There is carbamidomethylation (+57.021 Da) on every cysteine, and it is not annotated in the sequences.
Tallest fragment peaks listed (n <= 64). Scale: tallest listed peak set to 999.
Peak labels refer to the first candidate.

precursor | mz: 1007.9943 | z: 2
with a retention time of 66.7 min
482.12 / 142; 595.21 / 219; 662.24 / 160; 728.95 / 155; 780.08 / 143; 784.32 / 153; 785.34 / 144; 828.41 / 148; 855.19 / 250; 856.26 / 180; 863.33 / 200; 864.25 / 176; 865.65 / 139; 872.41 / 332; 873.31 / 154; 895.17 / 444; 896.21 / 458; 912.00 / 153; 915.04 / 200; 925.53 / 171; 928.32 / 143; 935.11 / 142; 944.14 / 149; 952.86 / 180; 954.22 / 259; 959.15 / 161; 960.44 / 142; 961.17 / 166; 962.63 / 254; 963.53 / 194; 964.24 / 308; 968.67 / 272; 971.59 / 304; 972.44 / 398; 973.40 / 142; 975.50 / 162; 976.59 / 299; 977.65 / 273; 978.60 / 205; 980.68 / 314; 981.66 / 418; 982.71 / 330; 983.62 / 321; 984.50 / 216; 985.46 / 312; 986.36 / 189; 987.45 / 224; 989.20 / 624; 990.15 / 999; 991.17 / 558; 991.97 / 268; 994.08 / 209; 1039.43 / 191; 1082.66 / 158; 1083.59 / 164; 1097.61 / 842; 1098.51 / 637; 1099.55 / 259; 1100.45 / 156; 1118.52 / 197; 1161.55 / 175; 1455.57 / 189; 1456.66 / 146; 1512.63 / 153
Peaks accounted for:
mz,ion
662.24,y_6
872.41,y_8
896.21,y_15^2
482.12,b_4
595.21,b_5
935.11,b_16^2
873.31,y_8+i
ID: [Gln->pyro-Glu]-QIEQLMECKPLSEAEVK [0.90]
Modifications: cyclisation to pyroglutamate on the N-terminus; Elemental formula: C86H143N21O30S2; Calculated monoisotopic mass: 2013.9751 Da; Precursor mass error: -0.5 ppm; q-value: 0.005; Observed mass: 2013.974 Da; Order not fixed by the main ion series: Q1-I2, E3-Q4, M6-K9, P10-L11, S12-V16

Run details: The peptides result from digestion with trypsin. Fragmented by CID. Low-resolution MS/MS; allow 0.5 m/z on fragment masses.